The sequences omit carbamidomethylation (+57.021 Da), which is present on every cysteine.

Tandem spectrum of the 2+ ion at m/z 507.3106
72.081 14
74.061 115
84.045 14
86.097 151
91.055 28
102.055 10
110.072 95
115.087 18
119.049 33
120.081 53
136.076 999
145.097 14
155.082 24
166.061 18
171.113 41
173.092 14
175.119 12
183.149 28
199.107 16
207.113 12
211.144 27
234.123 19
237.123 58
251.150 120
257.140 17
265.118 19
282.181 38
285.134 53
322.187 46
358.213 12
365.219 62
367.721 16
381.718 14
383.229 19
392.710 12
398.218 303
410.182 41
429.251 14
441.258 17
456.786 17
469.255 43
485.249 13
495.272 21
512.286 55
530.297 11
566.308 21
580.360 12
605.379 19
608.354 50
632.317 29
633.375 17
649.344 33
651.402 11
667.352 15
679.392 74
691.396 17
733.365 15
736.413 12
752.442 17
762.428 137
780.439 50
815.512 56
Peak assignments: 86.097 is imm(L/I), 74.061 is a_1, 815.512 is y_7, 120.081 is imm(F), 322.187 is y_2, 171.113 is a_2, 605.379 is y_5, 456.786 is y_8++, 199.107 is b_2, 72.081 is imm(V), 175.119 is y_1
ID: TPPLALVFR
Conf.: near certain, 99%
Calculated mass: 1012.6070 Da | Precursor mass error: -0.3 ppm | Share of listed intensity explained: 16% | Bonds covered: 5 of 8 | Precursor neutral mass: 1012.607 Da

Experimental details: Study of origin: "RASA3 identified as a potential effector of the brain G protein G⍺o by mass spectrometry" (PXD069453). The sample was sourced from Mus musculus. The sample: material: whole brain lysate immunoprecipitate; treatment: anti-Gαo IP, GTPγS; dose: 100 µM nucleotide; extract: gel plug in-gel tryptic digest. Protease used: trypsin. The measurements were made on Q Exactive Plus.